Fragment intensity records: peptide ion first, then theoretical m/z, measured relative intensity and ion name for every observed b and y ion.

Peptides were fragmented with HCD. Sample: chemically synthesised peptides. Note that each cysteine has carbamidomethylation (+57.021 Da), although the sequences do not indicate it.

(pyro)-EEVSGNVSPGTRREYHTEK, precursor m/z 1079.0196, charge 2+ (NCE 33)
147.1128 8 y1
276.1554 6 y2
340.1503 17 b3
377.2031 31 y3
427.1823 23 b4
484.2038 9 b5
514.2620 23 y4
598.2467 30 b6
677.3253 32 y5
687.3497 28 y11(2+)
697.3151 41 b7
730.8657 20 y12(2+)
740.8606 19 b14(2+)
780.3999 12 y13(2+)
784.3472 6 b8
806.3679 16 y6
865.9321 11 y15(2+)
890.9217 23 b16(2+)
909.4481 7 y16(2+)
941.4456 13 b17(2+)
958.9823 45 y17(2+)
962.4690 11 y7
1005.9669 100 b18(2+)
1195.5702 6 b12
1351.6713 10 b13

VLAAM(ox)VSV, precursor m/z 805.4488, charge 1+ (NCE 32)
205.1183 7 y2
213.1598 34 b2
284.1969 58 b3
304.1867 10 y3
355.2340 57 b4
451.2221 24 y4
502.2694 100 b5
522.2592 8 y5
593.2963 5 y6
601.3378 28 b6
688.3698 6 b7
706.3804 2 y7

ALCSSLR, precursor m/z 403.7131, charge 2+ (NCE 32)
175.1190 31 y1
185.1284 11 b2
288.2030 6 y2
311.6525 5 y5(2+)
345.1591 1 b3
368.1945 3 y6(2+)
375.2350 14 y3
462.2671 48 y4
622.2977 100 y5
735.3818 3 y6

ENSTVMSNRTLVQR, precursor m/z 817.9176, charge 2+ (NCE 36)
175.1190 100 y1
244.0928 22 b2
303.1775 13 y2
331.1248 6 b3
402.2459 5 y3
432.1725 4 b4
443.7645 2 y7(2+)
487.2805 4 y8(2+)
515.3300 8 y4
531.2409 6 b5
552.8008 4 y9(2+)
602.3350 5 y10(2+)
616.3777 16 y5
652.8588 1 y11(2+)
696.3748 4 y12(2+)
753.3963 38 y13(2+)
1019.4575 4 b9
1120.5051 2 b10
1233.5892 6 b11
1332.6576 7 b12
1460.7162 10 b13

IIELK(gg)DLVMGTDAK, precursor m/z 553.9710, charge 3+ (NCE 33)
147.1128 34 y1
218.1499 18 y2
227.1754 41 b2
311.6469 5 y6(2+)
333.1768 11 y3
356.2180 21 b3
434.2245 8 y4
491.2460 60 y5
596.3055 14 y10(2+)
622.2865 100 y6
652.8476 9 y11(2+)
711.4399 6 b5
721.3549 38 y7
826.4669 10 b6
834.4390 17 y8
939.5510 9 b7
949.4659 30 y9
1191.6038 6 y10

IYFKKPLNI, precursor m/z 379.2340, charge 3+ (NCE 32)
132.1019 100 y1
246.1448 43 y2
277.1547 48 b2
430.2737 18 y7(2+)
456.2816 89 y4
511.8053 34 y8(2+)
584.3766 57 y5
712.4716 50 y6
777.4658 27 b6
859.5400 20 y7

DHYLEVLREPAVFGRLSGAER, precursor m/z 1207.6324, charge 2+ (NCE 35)
175.1190 52 y1
253.0931 100 b2
304.1616 2 y2
375.1987 4 y3
416.1565 76 b3
432.2201 6 y4
519.2521 8 y5
529.2405 23 b4
632.3362 12 y6
658.2831 37 b5
662.3383 4 b11(2+)
757.3515 20 b6
788.4373 4 y7
829.4603 3 y15(2+)
878.9945 6 y16(2+)
891.9680 3 b15(2+)
992.0260 3 b17(2+)
992.5272 4 y9
1026.5367 5 b8
1056.0553 4 b19(2+)
1150.1189 27 y20(2+)

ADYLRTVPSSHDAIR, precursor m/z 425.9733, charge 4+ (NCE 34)
175.1190 46 y1
187.0713 28 b2
288.2030 9 y2
294.8191 6 y8(3+)
306.1666 72 y5(2+)
349.6826 25 y6(2+)
350.1347 3 b3
359.2401 64 y3
393.1987 22 y7(2+)
413.5582 3 y11(3+)
441.7250 58 y8(2+)
451.2529 11 y12(3+)
474.2671 100 y4
491.2592 2 y9(2+)
505.6073 31 y13(3+)
543.9496 21 y14(3+)
611.3260 43 y5
614.3094 2 b11(2+)
619.3198 7 b5
619.8336 3 y11(2+)
671.8229 1 b12(2+)
676.3757 10 y12(2+)
698.3580 32 y6
785.3900 37 y7
819.4359 1 b7
882.4428 21 y8